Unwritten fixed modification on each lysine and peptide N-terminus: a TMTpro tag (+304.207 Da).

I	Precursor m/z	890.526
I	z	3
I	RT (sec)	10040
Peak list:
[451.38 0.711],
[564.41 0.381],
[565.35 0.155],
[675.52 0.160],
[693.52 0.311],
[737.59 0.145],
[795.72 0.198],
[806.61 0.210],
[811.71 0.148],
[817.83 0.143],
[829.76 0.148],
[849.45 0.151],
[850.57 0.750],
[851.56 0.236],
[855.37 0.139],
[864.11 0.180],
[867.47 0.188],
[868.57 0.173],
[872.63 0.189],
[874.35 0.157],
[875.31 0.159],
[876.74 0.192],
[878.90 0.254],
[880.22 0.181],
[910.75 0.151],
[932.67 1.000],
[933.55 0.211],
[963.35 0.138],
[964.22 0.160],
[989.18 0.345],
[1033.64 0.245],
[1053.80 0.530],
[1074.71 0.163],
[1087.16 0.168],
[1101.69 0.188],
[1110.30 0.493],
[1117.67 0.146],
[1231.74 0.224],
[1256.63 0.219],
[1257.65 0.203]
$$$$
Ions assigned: y1 (451.38) | y2 (564.41) | y3 (693.52) | y4 (806.61) | y13^2 (910.75) | b4 (737.59) | b5 (850.57) | b9 (1231.74) | b14^2 (932.67) | b15^2 (989.18) | b16^2 (1053.80) | b17^2 (1110.30) | y3-18 (675.52) | b8 or y17-18^2 (1117.67) | b5 isotope (851.56)
Putative IDs:
1) IFTALPLGNPIYQMLELK [99%]
Elemental formula: C114[13C]14H207N23[15N]4O31S
Monoisotopic mass: 2668.5523 Da
Share of listed intensity explained: 57%
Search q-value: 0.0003
Protein match: Fucose-1-phosphate guanylyltransferase (FPGT, O14772)
Position in protein: 143-160
Taxon: Homo sapiens
Order not shown by the fragments: I1-A4, P6-N9, P10-M14

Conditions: The sample is from Homo sapiens. HEK293T cells were subjected to Torin1 treatment or withdrawal of single amino acids, and newly synthesized proteins were labelled with azidohomoalanine, enriched on streptavidin and quantified by TMTpro 16plex. Conditions of this sample: strain: HEK293T; material: cultured cells; extract: AHA-labelled newly synthesized proteins, streptavidin enrichment. Proteins were cut into peptides with trypsin. For these measurements the instrument was Orbitrap Fusion Lumos and fragmentation was done by CID. Fragment tolerance: 0.5 m/z.